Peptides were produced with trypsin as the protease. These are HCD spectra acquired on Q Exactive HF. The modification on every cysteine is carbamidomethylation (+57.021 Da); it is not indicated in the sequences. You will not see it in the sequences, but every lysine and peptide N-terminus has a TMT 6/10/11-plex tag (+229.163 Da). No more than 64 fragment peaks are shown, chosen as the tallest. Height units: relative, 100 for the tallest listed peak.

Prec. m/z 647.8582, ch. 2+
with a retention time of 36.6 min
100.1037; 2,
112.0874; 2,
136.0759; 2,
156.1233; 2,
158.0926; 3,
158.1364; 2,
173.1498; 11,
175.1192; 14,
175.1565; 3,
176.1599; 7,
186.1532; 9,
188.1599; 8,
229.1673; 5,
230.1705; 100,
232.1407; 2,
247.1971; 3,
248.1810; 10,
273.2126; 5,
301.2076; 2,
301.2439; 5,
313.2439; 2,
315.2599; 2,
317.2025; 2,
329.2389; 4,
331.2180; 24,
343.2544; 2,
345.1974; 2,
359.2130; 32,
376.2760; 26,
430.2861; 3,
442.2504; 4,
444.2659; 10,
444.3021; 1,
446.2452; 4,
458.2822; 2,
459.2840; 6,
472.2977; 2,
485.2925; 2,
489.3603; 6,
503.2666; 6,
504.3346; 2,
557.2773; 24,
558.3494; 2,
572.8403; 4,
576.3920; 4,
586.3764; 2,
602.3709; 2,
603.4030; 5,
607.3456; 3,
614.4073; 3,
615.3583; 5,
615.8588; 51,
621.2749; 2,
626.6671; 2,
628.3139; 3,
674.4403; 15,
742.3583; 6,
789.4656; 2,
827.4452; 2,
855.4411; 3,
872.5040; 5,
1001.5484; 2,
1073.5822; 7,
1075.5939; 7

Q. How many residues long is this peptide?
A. It contains 7 residues.

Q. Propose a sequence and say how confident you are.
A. EM[Oxidation]DANLK
How sure: 99%

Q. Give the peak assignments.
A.
ion	m/z
intact tag	230.1705
p-CH4SO++	615.8588
b(1)	359.2130
y(1)	376.2760
b(3)-CH4SO	557.2773
a(1)	331.2180
y(4)	674.4403
y(2)	489.3603
b(5)-CH4SO	742.3583
y(6)-CH4SO	872.5040
y(3)	603.4030
b(2)-CH4SO	442.2504
b(6)-CH4SO	855.4411
b(4)-CH4SO	628.3139
y(5)	789.4656
b(3)	621.2749
y(3)-NH3	586.3764

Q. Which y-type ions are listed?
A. y1, y2, y3, y4 and y5.

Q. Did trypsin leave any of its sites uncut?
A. No, none.